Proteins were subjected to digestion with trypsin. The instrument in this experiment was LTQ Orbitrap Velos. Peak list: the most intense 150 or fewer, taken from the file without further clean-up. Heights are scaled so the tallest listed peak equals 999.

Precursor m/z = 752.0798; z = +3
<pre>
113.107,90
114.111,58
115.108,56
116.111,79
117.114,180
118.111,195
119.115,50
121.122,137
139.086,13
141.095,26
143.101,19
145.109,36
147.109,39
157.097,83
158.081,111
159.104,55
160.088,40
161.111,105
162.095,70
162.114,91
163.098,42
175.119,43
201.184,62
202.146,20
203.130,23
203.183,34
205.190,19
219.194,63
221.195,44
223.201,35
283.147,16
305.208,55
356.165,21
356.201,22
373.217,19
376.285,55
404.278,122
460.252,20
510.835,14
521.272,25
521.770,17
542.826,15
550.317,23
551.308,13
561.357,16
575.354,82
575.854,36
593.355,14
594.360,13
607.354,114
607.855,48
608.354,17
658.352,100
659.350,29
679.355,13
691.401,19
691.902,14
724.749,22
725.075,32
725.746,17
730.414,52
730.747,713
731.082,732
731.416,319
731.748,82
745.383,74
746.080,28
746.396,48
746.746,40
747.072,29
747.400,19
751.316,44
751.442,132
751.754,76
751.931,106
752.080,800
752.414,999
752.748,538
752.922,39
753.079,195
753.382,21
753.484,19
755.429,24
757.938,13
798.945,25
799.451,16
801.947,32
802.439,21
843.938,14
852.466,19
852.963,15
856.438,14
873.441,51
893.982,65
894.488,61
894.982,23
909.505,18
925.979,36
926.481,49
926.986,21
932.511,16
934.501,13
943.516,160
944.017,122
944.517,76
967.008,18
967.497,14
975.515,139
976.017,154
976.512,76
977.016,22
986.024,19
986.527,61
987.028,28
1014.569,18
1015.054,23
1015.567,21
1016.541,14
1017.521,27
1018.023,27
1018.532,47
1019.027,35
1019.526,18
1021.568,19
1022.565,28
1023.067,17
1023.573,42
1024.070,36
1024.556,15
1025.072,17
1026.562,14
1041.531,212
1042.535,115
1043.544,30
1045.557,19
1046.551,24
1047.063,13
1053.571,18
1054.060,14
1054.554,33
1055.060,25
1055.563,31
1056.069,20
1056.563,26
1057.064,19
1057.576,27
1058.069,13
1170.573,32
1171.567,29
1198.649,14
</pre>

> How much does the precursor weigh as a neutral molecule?
2253.218 Da. Working: subtract the proton mass 1.00728 from the m/z, then multiply by 3.

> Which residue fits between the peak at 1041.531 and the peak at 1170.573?
Gap of 129.042 observed, consistent with residue mass 129.043 for glutamate (E).

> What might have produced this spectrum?
1. (itraq8)-VM(ox)TK(itraq8)EPAQSPTSPTR - 0.99

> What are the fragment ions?
752.41 prec^3 M+1, 752.08 prec^3, 731.08 prec-CH4SO^3 M+1, 730.75 prec-CH4SO^3, 752.75 prec^3 M+2, 731.42 prec-CH4SO^3 M+2, 1041.53 y10, 753.08 prec^3 M+3, 118.11 reporter, 117.11 reporter, 121.12 reporter, 404.28 b1, 1042.54 y10 M+1, 607.35 b5^2, 658.35 y6, 113.11 reporter, 731.75 prec-CH4SO^3 M+3, 116.11 reporter, 745.38 y7, 893.98 y14-CH4SO^2, 894.49 y14-CH4SO^2 M+1, 114.11 reporter, 115.11 reporter, 376.29 a1, 873.44 y8, 119.12 reporter, 926.48 y9-H2O, 746.40 prec-NH3^3, 607.86 b5^2 M+1, 175.12 y1, 925.98 y14^2, 801.95 y12^2, 1170.57 y11, 1043.54 y10 M+2, 659.35 y6 M+1, 1171.57 y11 M+1, 746.08 prec-H2O^3, 521.27 y10^2, 798.95 b9^2, 755.43 b8^2, 894.98 y14-CH4SO^2 M+2, 460.25 y4, 373.22 y3, 691.40 b7^2, 852.47 y13^2, 521.77 y10^2 M+1, 608.35 b5^2 M+2, 932.51 b12-H2O^2, 799.45 b9^2 M+1, 852.96 y13^2 M+1, 542.83 b4^2, 691.90 b7^2 M+1, 843.94 y13-NH3^2, 551.31 b2

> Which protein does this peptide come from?
Uncharacterized protein (PTTT1_LOCUS4008, A0A8J9RZM0), residues 2 to 16.

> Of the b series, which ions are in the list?
b1, b2, b4, b5, b7, b8 and b9.

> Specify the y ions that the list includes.
y1, y3, y4, y6, y7, y8, y10, y11, y12, y13 and y14.